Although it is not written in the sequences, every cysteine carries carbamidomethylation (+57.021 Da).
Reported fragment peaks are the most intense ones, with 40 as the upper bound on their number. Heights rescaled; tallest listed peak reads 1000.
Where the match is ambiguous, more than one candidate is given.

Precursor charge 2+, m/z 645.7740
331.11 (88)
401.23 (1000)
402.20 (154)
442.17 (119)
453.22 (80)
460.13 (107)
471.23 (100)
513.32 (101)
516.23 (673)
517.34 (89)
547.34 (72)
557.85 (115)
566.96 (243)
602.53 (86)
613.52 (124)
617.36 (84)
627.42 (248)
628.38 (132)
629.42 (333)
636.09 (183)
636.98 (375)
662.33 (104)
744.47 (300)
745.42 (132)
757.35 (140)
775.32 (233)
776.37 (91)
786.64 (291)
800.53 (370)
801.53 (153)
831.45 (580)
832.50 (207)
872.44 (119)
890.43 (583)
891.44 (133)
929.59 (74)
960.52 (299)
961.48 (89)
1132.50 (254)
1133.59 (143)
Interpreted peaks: 401.23 [y3], 516.23 [y4], 629.42 [y5], 744.47 [y6], 831.45 [y7], 960.52 [y8], 1132.50 [y10], 566.96 [y10^2], 602.53 [y11^2], 331.11 [b4], 460.13 [b5], 547.34 [b6], 662.33 [b7], 775.32 [b8], 890.43 [b9], 442.17 [b5-H2O], 757.35 [b8-H2O], 872.44 [b9-H2O], 636.98 [precursor-H2O^2], 402.20 [y3+i], 517.34 [y4+i], 745.42 [y6+i], 776.37 [b8+i], 832.50 [y7+i], 891.44 [b9+i], 961.48 [y8+i], 1133.59 [y10+i]
Best match: SAGDESDLDPER
Confidence in the match: confident
Molecular formula: C50H79N15O25
Calculated mass: 1289.5372 Da
Mass error: -2.9 ppm
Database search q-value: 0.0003
From protein: Uncharacterized protein YlaL (ylaL, O07636)
Location: 43-54
Species: Bacillus subtilis
Specificity: one end was not made by the enzyme
Order taken from the database: G3-D4, P10-R12

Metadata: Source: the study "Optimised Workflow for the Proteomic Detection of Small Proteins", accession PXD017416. Derived from Bacillus subtilis subsp. subtilis str. 168. Sample conditions: strain: 168 trp+; material: cells (intracellular proteins); extract: Arg-C digest; method: LTQ Orbitrap Elite, CID. Fragmentation: CID. The fragment scans are low resolution (about ±0.5 m/z).